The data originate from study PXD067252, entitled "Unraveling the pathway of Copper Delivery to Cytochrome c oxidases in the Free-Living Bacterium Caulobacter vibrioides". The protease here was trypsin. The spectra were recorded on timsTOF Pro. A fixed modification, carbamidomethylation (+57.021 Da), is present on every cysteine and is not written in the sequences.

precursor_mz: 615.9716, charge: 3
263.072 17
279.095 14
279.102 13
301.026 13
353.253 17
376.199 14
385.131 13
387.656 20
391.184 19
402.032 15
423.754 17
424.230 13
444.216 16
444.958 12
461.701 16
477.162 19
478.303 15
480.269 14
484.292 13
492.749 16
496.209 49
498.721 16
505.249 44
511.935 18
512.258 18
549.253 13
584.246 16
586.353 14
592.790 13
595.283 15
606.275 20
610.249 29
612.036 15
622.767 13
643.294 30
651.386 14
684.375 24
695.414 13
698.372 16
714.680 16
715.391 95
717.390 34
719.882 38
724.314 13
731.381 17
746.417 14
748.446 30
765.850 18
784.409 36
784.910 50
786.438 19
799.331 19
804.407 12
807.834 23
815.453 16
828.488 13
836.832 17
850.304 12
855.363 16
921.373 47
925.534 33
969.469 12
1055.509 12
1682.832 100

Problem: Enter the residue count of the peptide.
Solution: It has 16 residues.

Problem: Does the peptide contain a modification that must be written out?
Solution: Modifications to report: none.

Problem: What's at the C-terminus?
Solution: Residue: arginine (R).

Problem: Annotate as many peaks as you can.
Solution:
505.249  y4+
715.391  y6+ +PL
828.488  y7+ +L
925.534  y8+ +P
684.375  y12++
719.882  y13++ +A
784.409  y14++ +E
1682.832  y15+ +D
279.095  b2+ +YD
387.656  b7++
921.373  b8+ +F
698.372  y6-NH3+
478.303  internal-PLPLG
784.910  y14++ 13C

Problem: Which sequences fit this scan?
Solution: YDEASAHFPLPLGLCR
Estimated confidence: firm

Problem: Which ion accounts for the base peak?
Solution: Ion: y15+. m/z: 1682.832. Corresponds to the last 15 residues (DEASAHFPLPLGLCR), charge 1+.

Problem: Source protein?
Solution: DUF2218 domain-containing protein (CCNA_03804, A0A0H3CEE8), residues 46 to 61.